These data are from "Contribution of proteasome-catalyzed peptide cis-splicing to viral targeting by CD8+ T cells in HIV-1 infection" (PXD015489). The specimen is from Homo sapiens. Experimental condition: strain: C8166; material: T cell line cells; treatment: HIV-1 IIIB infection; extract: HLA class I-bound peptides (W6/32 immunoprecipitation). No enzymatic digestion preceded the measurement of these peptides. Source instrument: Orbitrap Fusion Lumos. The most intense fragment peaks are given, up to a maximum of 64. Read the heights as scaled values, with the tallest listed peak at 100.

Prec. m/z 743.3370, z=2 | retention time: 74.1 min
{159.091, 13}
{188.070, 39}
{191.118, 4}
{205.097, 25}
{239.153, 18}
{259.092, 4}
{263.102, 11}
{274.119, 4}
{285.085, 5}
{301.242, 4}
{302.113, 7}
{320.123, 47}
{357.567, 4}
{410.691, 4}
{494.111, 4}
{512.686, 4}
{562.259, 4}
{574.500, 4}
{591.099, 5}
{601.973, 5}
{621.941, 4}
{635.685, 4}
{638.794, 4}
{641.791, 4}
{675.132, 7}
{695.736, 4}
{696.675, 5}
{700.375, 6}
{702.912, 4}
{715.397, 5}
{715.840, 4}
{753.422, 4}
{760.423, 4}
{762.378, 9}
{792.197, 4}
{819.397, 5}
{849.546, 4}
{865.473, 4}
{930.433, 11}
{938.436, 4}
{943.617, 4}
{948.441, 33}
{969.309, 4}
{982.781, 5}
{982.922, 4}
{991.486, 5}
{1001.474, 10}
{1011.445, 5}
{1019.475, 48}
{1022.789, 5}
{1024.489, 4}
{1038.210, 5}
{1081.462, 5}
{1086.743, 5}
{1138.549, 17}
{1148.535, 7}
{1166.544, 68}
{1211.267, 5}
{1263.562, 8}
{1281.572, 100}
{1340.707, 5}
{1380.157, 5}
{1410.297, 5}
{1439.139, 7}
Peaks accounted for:
- y1 +W, 205.097
- y2 +D, 320.123
- b2 +EE, 259.092
- b4 +FR, 562.259
- b6 +LS, 762.378
- b7 +G, 819.397
- b8 +E, 948.441
- b9 +A, 1019.475
- b10 +F, 1166.544
- b11 +D, 1281.572
- y2-H2O, 302.113
- b8-H2O, 930.433
- b9-H2O, 1001.474
- b10-H2O, 1148.535
- b11-H2O, 1263.562
- a9, 991.486
- a10, 1138.549
- internal FD, 263.102
- imm. W, 159.091
Candidate: EEFRLSGEAFDW [0.99]
Mods: none; Molecular formula: C68H92N16O22; Mass error: +1.5 ppm; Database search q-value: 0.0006; From protein: DNA-directed RNA polymerase II subunit RPB1 (POLR2A, P24928); Precursor neutral mass: 1484.659 Da; Order not fixed by the main ion series: F3-R4, L5-S6